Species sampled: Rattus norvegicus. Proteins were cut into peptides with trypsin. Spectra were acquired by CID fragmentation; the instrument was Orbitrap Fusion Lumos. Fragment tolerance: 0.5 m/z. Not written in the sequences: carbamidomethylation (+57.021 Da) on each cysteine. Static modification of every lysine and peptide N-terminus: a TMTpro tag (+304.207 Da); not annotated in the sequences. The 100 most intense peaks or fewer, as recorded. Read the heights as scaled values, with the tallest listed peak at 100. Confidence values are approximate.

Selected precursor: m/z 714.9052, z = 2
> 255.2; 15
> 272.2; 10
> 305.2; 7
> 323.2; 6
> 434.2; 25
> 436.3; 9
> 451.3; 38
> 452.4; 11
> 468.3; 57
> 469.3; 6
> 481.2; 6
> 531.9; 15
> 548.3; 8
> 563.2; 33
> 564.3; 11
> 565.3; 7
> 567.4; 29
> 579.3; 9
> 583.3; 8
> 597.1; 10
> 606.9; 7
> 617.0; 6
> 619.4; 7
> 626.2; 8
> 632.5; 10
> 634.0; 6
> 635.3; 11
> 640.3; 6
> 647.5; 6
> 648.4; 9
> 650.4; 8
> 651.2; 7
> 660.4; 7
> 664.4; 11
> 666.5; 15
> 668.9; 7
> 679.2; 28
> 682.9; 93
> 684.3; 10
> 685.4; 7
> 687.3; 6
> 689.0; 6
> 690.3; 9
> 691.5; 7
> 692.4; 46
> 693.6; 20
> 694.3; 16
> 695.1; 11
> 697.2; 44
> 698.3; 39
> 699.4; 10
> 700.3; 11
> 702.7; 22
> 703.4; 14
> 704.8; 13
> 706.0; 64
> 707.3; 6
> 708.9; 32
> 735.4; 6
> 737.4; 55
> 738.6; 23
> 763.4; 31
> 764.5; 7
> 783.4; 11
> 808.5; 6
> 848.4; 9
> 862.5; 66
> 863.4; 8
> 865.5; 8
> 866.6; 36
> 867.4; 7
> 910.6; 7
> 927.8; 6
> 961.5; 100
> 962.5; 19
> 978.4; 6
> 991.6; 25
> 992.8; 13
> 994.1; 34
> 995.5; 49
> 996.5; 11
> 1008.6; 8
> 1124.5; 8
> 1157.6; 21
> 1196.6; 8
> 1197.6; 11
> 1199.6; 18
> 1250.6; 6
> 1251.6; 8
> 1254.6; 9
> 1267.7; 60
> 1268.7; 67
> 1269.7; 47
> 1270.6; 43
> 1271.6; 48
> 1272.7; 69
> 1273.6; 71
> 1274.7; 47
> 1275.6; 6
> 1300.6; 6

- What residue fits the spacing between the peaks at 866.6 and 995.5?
  The gap comes to 128.9. The residue that fits is glutamate (E), residue mass 129.0.

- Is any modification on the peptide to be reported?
  Negative.

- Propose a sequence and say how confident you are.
  EEEAVVPVPR
Match confidence: 0.99

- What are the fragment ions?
  272.2 → y2
468.3 → y4
567.4 → y5
666.5 → y6
737.4 → y7
866.6 → y8
995.5 → y9
434.2 → b1
563.2 → b2
692.4 → b3
763.4 → b4
862.5 → b5
961.5 → b6
1157.6 → b8
1254.6 → b9
255.2 → y2-17
451.3 → y4-17
648.4 → y6-18
978.4 → y9-17
664.4 → a3
735.4 → a4
706.0 → prec-18(2+)
452.4 → y4-17+i
469.3 → y4+i
564.3 → b2+i
693.6 → b3+i
738.6 → y7+i
764.5 → b4+i
863.4 → b5+i
867.4 → y8+i
962.5 → b6+i
996.5 → y9+i

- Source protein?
  Nucleoporin 214 (Nup214, D4ACK1), residues 1074 to 1083.

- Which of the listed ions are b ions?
  b1, b2, b3, b4, b5, b6, b8 and b9.